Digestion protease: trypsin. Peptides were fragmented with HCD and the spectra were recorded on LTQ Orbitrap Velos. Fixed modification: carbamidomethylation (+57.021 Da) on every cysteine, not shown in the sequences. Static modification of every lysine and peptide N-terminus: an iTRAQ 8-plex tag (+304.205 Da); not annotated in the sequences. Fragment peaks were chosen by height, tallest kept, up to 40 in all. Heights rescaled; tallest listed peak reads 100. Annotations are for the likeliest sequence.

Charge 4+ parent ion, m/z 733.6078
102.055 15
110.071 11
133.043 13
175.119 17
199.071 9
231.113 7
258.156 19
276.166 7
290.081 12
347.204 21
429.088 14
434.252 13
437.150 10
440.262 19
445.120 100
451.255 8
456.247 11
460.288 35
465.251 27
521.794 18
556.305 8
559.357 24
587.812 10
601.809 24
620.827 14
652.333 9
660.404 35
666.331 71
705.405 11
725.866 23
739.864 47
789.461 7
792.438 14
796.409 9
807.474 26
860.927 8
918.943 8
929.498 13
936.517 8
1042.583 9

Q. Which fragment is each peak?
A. 175.119 y1, 276.166 y2, 347.204 y3, 460.288 y4, 559.357 y5, 660.404 y6, 807.474 y7, 936.517 y8, 434.252 b1, 705.405 b4, 792.438 b5, 929.498 b6, 465.251 b6^2+, 1042.583 b7, 521.794 b7^2+, 601.809 b8^2+, 666.331 b9^2+, 739.864 b10^2+, 796.409 b11^2+, 860.927 b12^2+, 258.156 y2-H2O, 789.461 y7-H2O, 456.247 b6-H2O^2+, 290.081 CE internal, 437.150 CEF internal, 102.055 E immonium, 110.071 H immonium, 133.043 C(cam) immonium

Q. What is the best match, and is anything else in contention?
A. ETGLSHLCEFIEDCEFTVLATR, 99%